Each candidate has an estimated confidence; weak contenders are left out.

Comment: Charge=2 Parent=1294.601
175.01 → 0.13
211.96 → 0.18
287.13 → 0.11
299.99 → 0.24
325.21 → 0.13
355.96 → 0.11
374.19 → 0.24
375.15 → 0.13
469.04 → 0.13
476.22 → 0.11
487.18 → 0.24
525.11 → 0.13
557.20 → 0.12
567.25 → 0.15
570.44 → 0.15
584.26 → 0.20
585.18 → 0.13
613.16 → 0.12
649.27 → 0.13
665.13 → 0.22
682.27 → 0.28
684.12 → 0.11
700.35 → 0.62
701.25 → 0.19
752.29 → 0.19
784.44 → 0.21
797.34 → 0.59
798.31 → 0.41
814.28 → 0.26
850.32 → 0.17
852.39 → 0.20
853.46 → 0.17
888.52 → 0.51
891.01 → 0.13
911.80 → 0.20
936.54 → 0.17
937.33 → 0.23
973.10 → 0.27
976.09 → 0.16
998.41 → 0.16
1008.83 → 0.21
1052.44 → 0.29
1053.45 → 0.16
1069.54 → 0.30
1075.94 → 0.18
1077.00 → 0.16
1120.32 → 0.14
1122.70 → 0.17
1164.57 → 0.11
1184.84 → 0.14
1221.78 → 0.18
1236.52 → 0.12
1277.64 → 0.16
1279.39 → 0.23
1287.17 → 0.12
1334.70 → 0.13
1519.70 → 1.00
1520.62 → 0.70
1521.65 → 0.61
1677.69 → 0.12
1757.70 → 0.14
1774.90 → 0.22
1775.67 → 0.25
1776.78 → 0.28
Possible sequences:
#1 STGQLNVNPGTPGSGGGGGGSGNTTTAER (fairly high)
Elemental formula: C101H166N36O44 | Theoretical neutral mass: 2587.1859 Da | Intensity explained: 44% | Source protein: Protein furry homolog (Fry, E9Q8I9) | Protein positions: 1955-1983 | Measured neutral mass: 2587.187 Da | Stretches of unproven order: S1-Q4, N6-V7, G10-T11, P12-G15, S21-T25, T26-E28
Labelled peaks:
m/z 175.01: y1
m/z 476.22: y4
m/z 936.54: y9
m/z 1164.57: y13
m/z 1221.78: y14
m/z 1519.70: y18
m/z 1677.69: y20
m/z 1774.90: y21
m/z 374.19: b4
m/z 487.18: b5
m/z 700.35: b7
m/z 814.28: b8
m/z 1069.54: b11
m/z 287.13: y2-NH3
m/z 1757.70: y21-NH3
m/z 584.26: b6-NH3
m/z 682.27: b7-H2O
m/z 797.34: b8-NH3
m/z 1052.44: b11-NH3
m/z 701.25: b7 isotope
m/z 1053.45: b11-NH3 isotope
m/z 1520.62: y18 isotope

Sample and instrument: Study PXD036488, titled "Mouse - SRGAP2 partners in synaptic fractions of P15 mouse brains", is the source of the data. The material is from Mus musculus. Sample details: strain: Swiss; material: brain synaptic membrane fraction; time: postnatal day 15; extract: co-immunoprecipitation, on-bead tryptic digest. Peptides were generated by digestion with trypsin. Tandem mass spectra were obtained on Orbitrap Fusion by means of HCD fragmentation. MS2 resolution: low (0.5 m/z tolerance).